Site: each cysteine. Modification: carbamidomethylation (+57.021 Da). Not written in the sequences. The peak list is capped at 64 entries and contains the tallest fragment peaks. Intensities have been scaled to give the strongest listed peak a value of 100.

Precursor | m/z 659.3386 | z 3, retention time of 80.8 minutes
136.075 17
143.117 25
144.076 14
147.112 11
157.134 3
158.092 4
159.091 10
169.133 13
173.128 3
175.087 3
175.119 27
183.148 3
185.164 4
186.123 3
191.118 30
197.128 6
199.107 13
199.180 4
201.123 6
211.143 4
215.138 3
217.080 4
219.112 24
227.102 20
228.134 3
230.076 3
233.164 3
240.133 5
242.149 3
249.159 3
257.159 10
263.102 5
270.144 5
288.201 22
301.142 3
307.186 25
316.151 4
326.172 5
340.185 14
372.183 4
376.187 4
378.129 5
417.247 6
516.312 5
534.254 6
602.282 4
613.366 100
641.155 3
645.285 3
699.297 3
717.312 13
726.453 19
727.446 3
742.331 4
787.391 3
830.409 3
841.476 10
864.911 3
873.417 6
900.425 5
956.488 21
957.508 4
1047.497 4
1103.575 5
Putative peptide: AFVDTPELFDDLPVEIR
Reliability: very high, 99%
Modified residues: none | Molecular formula: C91H138N20O29 | Share of listed intensity explained: 69% | Bonds covered: 11 of 16 | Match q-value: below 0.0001 | Protein: Uncharacterized protein (PTTT1_LOCUS4324, A0A8J9WZW6) | Residues: 377-393 | Precursor neutral mass: 1974.994 Da
Identified fragments: 175.119 [y1], 288.201 [y2], 417.247 [y3], 516.312 [y4], 613.366 [y5], 307.186 [y5++], 726.453 [y6], 841.476 [y7], 956.488 [y8], 1103.575 [y9], 219.112 [b2], 534.254 [b5], 158.092 [y1-NH3], 742.331 [b7-H2O], 191.118 [a2], 169.133 [int PV-CO], 183.148 [int LP-CO], 197.128 [int PV], 199.107 [int TP], 211.143 [int LP], 217.080 [int DT], 227.102 [int PE], 263.102 [int FD], 316.151 [int VDT], 326.172 [int DLP], 340.185 [int PEL], 376.187 [int LFD], 378.129 [int FDD], 602.282 [int PELFD], 717.312 [int PELFDD]

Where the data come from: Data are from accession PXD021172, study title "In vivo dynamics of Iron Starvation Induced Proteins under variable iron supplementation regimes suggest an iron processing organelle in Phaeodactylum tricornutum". Sample origin: Phaeodactylum tricornutum. Sample details: material: cells. The proteins had been digested by trypsin. The spectra were recorded on Q Exactive Plus.